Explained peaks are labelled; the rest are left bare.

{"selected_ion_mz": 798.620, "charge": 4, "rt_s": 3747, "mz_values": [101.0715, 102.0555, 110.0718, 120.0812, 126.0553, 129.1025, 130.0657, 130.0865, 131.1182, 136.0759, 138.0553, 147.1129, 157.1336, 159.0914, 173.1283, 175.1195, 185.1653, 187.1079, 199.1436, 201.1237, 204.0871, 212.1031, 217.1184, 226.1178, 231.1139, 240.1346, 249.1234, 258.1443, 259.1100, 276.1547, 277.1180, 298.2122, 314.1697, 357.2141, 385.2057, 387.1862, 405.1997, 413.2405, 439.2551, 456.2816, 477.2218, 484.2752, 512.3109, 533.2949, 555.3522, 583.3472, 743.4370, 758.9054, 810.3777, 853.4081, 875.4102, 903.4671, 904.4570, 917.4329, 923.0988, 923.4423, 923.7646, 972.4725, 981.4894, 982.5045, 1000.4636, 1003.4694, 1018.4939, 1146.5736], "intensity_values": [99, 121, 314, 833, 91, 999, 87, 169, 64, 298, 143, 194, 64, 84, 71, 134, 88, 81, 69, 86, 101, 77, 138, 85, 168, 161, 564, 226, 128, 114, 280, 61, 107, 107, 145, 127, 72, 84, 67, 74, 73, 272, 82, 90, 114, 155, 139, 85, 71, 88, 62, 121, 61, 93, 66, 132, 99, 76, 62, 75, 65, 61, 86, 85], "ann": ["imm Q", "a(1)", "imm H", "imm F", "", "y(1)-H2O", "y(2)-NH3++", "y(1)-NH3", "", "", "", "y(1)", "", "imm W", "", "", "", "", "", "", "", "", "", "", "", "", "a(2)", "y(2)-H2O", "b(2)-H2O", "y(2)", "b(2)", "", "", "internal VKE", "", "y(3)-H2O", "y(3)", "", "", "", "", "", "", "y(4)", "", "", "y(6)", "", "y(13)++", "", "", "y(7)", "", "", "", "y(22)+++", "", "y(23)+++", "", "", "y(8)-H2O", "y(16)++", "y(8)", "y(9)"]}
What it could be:
1) EFFPN[Deamidated]HQWVKEETQEDKDC[Carbamidomethyl]PIKEEK (55%)
2) EFFPNHQ[Deamidated]WVKEETQEDKDC[Carbamidomethyl]PIKEEK (35%)
The site of the modification is ambiguous.
Protein: Tyrosine-protein phosphatase non-receptor type 1 (PTPN1, P18031)

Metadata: The origin of the sample is Homo sapiens. Recorded for this sample: material: peripheral blood mononuclear cells; treatment: inflammatory stimulation plus dexamethasone; extract: cytoplasmic proteins. The peptides come from proteins digested with trypsin. These are HCD spectra.